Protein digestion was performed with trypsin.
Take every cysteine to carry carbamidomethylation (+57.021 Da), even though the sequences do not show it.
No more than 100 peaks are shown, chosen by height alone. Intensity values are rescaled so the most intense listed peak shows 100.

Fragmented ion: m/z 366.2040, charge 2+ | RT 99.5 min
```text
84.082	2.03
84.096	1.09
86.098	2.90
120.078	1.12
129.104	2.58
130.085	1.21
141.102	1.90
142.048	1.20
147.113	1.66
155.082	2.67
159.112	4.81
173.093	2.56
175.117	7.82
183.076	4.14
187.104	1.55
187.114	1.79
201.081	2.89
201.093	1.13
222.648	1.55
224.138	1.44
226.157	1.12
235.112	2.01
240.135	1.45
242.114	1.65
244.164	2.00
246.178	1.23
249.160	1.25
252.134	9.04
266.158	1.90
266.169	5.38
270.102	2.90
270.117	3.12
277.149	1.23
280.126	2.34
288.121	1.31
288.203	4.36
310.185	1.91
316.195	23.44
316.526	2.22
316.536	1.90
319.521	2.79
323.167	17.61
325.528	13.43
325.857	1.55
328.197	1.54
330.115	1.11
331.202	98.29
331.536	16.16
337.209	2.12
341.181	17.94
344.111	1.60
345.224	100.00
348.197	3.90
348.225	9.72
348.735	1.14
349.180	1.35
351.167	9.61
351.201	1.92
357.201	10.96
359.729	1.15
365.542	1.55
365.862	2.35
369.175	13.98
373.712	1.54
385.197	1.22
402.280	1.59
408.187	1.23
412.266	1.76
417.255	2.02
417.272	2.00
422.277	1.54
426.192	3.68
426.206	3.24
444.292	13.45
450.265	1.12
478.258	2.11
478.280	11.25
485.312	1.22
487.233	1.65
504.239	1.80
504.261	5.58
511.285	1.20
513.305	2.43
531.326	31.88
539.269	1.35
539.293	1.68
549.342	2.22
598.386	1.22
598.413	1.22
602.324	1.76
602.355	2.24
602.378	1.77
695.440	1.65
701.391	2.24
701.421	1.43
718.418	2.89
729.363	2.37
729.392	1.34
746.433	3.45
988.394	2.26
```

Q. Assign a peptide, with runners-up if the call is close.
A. EASVGLR, very high, 99%

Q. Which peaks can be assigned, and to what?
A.
- imm. L/I, 86.098
- a2+, 173.093
- y1+, 175.117
- b2-H2O+, 183.076
- y4++, 222.648
- y5++, 266.169
- b3+, 288.121
- y2+, 288.203
- y3-NH3+, 328.197
- y3+, 345.224
- parent-H2O++, 357.201
- b4-H2O+, 369.175
- b5-H2O+, 426.192
- y4+, 444.292
- y5-H2O+, 513.305
- y5+, 531.326
- b6-H2O+, 539.293
- y6+, 602.355

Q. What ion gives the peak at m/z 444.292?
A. The ion at m/z 444.292 is y4+, corresponding to the last 4 residues (VGLR), charge 1+.